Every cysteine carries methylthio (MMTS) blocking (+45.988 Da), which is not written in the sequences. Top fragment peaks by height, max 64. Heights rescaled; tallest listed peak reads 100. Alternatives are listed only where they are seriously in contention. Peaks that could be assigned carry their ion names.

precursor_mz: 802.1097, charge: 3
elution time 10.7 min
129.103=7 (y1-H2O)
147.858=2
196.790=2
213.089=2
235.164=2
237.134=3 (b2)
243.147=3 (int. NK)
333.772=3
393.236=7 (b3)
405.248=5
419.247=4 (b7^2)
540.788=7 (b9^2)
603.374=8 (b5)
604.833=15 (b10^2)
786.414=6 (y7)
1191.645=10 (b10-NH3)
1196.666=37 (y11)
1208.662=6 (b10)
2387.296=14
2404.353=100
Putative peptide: VHRPLPHENKPLSLHSVQTSK (90%)
Mods: none; Monoisotopic mass: 2403.3135 Da; Matched intensity: 46%; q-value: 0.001; Protein: Cystatin-B (EOD39_17489, A0A444V3A7)

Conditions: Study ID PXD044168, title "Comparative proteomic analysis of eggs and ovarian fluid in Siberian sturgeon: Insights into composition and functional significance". Sample origin: Acipenser baerii. Proteins were digested with trypsin. Acquired on Orbitrap Exploris 480.